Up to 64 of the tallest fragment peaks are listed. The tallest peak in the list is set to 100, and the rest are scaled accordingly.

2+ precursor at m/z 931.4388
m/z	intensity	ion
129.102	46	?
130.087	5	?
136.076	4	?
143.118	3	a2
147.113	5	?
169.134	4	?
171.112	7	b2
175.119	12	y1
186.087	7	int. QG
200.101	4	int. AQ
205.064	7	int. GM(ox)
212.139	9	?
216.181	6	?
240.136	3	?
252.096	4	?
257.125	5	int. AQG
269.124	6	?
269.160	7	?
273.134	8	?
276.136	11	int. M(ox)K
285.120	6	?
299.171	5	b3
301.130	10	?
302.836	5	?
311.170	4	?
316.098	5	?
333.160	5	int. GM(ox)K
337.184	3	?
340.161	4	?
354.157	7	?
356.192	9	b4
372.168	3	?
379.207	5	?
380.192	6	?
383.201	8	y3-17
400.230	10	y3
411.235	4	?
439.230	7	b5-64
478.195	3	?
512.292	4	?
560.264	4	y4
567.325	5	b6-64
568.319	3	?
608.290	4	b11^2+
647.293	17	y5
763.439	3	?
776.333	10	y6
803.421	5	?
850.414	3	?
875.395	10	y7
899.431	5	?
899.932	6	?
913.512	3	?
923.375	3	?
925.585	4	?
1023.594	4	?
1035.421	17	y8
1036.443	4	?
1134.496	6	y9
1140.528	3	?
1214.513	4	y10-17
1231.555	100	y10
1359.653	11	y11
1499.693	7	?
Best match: VAQGM(ox)KPVC(cam)VESC(cam)PQR (prob. 99%)
Formula: C75H128N24O25S3
Error: -0.8 ppm
Bond coverage: 13 of 15
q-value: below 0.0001
Species: Proteus mirabilis
Neutral mass: 1860.863 Da
Order not shown by the fragments: V1-A2, P14-Q15

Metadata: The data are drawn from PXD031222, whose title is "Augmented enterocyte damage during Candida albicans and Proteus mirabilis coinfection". Organisms in this study: Candida albicans and Proteus mirabilis HI4320. The sample: strain: HI4320; medium: KBM cell culture medium; treatment: none (unconditioned medium); time: 5 h. Enzyme: trypsin. Note that the instrument was Q Exactive HF.